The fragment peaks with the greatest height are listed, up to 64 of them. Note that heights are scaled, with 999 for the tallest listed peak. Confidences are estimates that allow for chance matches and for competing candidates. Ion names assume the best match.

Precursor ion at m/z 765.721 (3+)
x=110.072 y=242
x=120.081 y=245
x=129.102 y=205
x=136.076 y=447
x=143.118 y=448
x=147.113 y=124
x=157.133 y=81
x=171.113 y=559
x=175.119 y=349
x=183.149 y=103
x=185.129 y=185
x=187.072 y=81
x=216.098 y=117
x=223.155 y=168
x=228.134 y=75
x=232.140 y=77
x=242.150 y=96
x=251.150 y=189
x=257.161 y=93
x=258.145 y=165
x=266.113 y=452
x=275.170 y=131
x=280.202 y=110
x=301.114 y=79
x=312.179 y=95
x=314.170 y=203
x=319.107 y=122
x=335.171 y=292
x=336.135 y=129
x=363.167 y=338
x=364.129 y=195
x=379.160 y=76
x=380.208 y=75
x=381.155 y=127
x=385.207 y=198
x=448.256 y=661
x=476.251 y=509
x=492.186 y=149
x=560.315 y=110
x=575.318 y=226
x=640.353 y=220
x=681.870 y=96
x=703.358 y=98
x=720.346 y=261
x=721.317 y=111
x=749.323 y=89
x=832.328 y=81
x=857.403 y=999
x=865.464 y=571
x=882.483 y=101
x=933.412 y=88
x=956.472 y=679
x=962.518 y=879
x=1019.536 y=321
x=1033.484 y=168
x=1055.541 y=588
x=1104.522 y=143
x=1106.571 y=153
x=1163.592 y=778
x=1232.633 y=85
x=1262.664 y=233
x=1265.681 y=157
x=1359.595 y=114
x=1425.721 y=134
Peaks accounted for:
175.119  y_1 +R
312.179  y_2 +H
640.353  y_6
865.464  y_8 +PQ
962.518  y_9 +P
1019.536  y_10 +G
1106.571  y_11 +S
1163.592  y_12 +G
1262.664  y_13 +V
1425.721  y_14 +Y
171.113  b_2 +VA
242.150  b_3 +A
143.118  a_2
216.098  int GTG
301.114  int GEN
379.160  int SQY
110.072  immonium H
136.076  immonium Y
ID: VAAGENLSQYVGSGPPQGTGLHR
Match probability: 99%
Not ruled out: n/a
Mods: none
Bonds covered: 12 of 22
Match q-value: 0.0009
Cleavage: one end was not made by the enzyme
Residues whose order the peaks leave open: V1-A2, G4-Q9, P16-Q17, G18-L21

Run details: The study's record names Spodoptera frugiperda and Trichoplusia ni. The sample: strain: Sf21; material: cells; extract: tryptic peptides, high pH reversed-phase prefractionated; method: MaxQuant Andromeda peak list, HCD FTMS. Proteins were digested with trypsin. Note that fragments of known charge are reported as if singly charged.